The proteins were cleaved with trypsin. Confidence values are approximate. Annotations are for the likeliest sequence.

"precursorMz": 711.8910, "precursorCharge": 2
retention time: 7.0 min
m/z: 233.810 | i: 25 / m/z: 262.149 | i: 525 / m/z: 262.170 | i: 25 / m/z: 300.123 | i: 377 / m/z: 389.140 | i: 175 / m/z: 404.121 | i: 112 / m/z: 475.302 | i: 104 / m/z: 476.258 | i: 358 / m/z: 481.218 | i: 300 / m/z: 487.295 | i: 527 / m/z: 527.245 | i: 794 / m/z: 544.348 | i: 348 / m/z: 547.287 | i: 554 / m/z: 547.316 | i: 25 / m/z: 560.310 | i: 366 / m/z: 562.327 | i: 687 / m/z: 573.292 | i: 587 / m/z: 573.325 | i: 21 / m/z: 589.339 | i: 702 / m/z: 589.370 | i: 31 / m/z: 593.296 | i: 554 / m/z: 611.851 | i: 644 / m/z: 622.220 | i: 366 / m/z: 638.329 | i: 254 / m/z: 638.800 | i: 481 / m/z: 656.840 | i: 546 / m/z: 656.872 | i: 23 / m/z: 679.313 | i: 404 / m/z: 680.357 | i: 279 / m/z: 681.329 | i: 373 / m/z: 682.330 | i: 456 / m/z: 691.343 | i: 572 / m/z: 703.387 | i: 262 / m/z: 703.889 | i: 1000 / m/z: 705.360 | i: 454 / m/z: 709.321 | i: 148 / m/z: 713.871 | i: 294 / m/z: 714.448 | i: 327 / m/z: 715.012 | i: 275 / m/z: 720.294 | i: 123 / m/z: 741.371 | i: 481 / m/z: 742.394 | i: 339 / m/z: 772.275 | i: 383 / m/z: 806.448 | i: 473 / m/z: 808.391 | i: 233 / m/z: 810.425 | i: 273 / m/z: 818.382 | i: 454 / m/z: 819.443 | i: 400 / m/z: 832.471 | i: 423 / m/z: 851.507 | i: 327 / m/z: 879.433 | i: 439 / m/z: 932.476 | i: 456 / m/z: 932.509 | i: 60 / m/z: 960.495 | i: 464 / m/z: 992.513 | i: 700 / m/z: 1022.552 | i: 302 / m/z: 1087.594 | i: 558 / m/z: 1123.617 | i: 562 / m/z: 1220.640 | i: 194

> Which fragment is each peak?
544.348 y5 | 714.448 y7 | 851.507 y8 | 1123.617 y11 | 611.851 y12²⁺ | 709.321 b7 | 808.391 b8 | 879.433 b9 | 992.513 b10 | 1087.594 b11-H2O | 681.329 a7

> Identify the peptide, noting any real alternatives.
AEVTGNHVALLNGK [0.99]

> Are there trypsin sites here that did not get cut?
No missed cleavages.

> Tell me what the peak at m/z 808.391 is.
The peak at m/z 808.391 is b8: the first 8 residues (AEVTGNHV), charge 1+.

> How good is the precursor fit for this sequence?
The error is +3.4 ppm, given a calculated m/z of 711.8886.